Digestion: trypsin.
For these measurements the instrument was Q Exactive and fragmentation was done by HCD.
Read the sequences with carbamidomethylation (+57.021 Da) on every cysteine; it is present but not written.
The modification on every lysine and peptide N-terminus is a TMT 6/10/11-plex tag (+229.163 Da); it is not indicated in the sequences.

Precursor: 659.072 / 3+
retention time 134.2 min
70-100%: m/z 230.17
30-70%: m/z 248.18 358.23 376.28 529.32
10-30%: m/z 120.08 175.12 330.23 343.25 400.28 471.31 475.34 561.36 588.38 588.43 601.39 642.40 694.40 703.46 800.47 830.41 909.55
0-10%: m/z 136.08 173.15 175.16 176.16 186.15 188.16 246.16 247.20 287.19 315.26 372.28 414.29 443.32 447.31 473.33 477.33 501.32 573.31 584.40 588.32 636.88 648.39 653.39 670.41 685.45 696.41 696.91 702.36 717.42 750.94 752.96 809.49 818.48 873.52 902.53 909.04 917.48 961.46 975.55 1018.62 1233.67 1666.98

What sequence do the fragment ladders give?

Converting the precursor at m/z 659.072 (3+) to neutral mass gives 1974.194 Da.

y ions: C-terminus first, starting mass water plus a proton (19.018):
y1 376.28: +357.26 = K(+229.16)
y2 475.34: +99.06 = V
y3 588.43: +113.09 = L/I
y4 703.46: +115.03 = D
y5 818.48: +115.02 = D
Gap from the last y ion to MH+: 1156.72 = an unassigned stretch

For the b series, read from the N-terminus and start from a proton (1.007):
b1 358.23: +357.22 = Q with the terminal +229.16
b2 471.31: +113.08 = L/I
b3 584.40: +113.09 = L/I
b4 685.45: +101.05 = T
b5 800.47: +115.02 = D

Across the two ladders, b 800.47 to the complement of y 818.48: 357.26 = K(+229.16)

Matched to QIITDKDDLVK, 1974.197 Da calc. Note that the steps do not separate L from I.

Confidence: 99%
Fragment annotation: whole tag = 230.17, a1 = 330.23, b1 = 358.23, y1 = 376.28, a2 = 443.32, b2 = 471.31, y2 = 475.34, b3 = 584.40, internal DKD = 588.32, y6^2 = 588.38, y3 = 588.43, b7^2 = 636.88, b4 = 685.45, b8^2 = 694.40, y8^2 = 696.41, y8^2 isotope = 696.91, y4 = 703.46, b9^2 = 750.94, y9^2 = 752.96, b5 = 800.47, y10^2 = 809.49, y5 = 818.48